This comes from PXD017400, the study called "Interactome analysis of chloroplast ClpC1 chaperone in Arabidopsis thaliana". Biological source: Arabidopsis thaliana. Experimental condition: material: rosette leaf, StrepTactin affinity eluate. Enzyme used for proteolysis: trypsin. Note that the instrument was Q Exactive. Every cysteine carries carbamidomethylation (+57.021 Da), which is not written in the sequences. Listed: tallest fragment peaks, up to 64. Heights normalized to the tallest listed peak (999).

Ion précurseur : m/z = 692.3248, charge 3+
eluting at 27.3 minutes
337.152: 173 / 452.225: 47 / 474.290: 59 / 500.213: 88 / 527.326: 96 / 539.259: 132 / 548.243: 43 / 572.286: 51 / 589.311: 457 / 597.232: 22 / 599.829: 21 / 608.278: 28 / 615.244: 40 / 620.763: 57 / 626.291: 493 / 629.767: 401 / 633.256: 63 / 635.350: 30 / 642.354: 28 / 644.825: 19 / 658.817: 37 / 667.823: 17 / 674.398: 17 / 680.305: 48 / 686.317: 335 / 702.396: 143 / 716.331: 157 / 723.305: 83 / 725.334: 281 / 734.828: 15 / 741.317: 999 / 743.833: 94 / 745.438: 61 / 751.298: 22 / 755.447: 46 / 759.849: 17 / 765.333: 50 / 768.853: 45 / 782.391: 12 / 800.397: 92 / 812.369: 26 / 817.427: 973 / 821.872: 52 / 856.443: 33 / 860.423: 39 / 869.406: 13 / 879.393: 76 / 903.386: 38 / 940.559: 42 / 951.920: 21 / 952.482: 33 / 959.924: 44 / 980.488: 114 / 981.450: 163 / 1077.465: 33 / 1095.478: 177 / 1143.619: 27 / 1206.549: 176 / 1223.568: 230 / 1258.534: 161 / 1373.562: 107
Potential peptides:
1. RIGFDLDYD[Dehydrated]EKDSSYNR (confidence 55%)
2. RIGFDLDYDE[Dehydrated]KDSSYNR (confidence 30%)
The peaks do not settle the modification site.
Precursor neutral mass: 2073.953 Da
Interpreted peaks, assuming the first:
337.152: 173 <n/a> / 452.225: 47 <y3> / 474.290: 59 <n/a> / 500.213: 88 <n/a> / 527.326: 96 <n/a> / 539.259: 132 <y4> / 548.243: 43 <y9++> / 572.286: 51 <b5-NH3> / 589.311: 457 <b5> / 597.232: 22 <n/a> / 599.829: 21 <n/a> / 608.278: 28 <y5-H2O> / 615.244: 40 <n/a> / 620.763: 57 <y10-H2O++> / 626.291: 493 <y5> / 629.767: 401 <y10++> / 633.256: 63 <n/a> / 635.350: 30 <n/a> / 642.354: 28 <n/a> / 644.825: 19 <n/a> / 658.817: 37 <b11-H2O++> / 667.823: 17 <b11++> / 674.398: 17 <a6> / 680.305: 48 <n/a> / 686.317: 335 <p-H2O+++> / 702.396: 143 <b6> / 716.331: 157 <b12-H2O++> / 723.305: 83 <y6-H2O> / 725.334: 281 <b12++> / 734.828: 15 <y12-H2O++> / 741.317: 999 <y6> / 743.833: 94 <y12++> / 745.438: 61 <n/a> / 751.298: 22 <n/a> / 755.447: 46 <n/a> / 759.849: 17 <b13-H2O++> / 765.333: 50 <n/a> / 768.853: 45 <b13++> / 782.391: 12 <n/a> / 800.397: 92 <b7-NH3> / 812.369: 26 <b14++> / 817.427: 973 <b7> / 821.872: 52 <n/a> / 856.443: 33 <n/a> / 860.423: 39 <n/a> / 869.406: 13 <y7> / 879.393: 76 <n/a> / 903.386: 38 <y15++> / 940.559: 42 <n/a> / 951.920: 21 <n/a> / 952.482: 33 <n/a> / 959.924: 44 <y16++> / 980.488: 114 <b8> / 981.450: 163 <n/a> / 1077.465: 33 <y9-H2O> / 1095.478: 177 <y9> / 1143.619: 27 <n/a> / 1206.549: 176 <b10> / 1223.568: 230 <n/a> / 1258.534: 161 <y10> / 1373.562: 107 <y11>